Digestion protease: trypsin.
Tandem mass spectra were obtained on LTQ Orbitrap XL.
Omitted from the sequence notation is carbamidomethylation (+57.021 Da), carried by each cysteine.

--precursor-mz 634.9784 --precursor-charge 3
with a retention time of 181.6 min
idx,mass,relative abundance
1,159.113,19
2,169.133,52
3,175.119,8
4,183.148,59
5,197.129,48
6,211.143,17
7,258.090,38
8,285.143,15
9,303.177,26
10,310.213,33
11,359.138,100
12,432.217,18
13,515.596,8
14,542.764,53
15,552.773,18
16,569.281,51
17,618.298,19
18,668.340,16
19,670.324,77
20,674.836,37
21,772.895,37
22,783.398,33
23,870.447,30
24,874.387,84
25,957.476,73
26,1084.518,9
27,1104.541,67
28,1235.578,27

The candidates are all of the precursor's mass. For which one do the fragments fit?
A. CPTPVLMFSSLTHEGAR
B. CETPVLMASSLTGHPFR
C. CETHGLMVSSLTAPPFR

Option A: CPTPVLMFSSLTHEGAR. Count of matched b and y ions: 18 for A, 1 for B and 1 for C.

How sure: confident
Matched peaks: 175.119 (y1), 303.177 (y3), 432.217 (y4), 569.281 (y5), 285.143 (y5++), 670.324 (y6), 783.398 (y7), 870.447 (y8), 957.476 (y9), 1104.541 (y10), 552.773 (y10++), 1235.578 (y11), 618.298 (y11++), 674.836 (y12++), 772.895 (y14++), 515.596 (y14+++), 258.090 (b2), 359.138 (b3), 668.340 (b6), 169.133 (internal PV-CO), 197.129 (internal PV), 310.213 (internal PVL)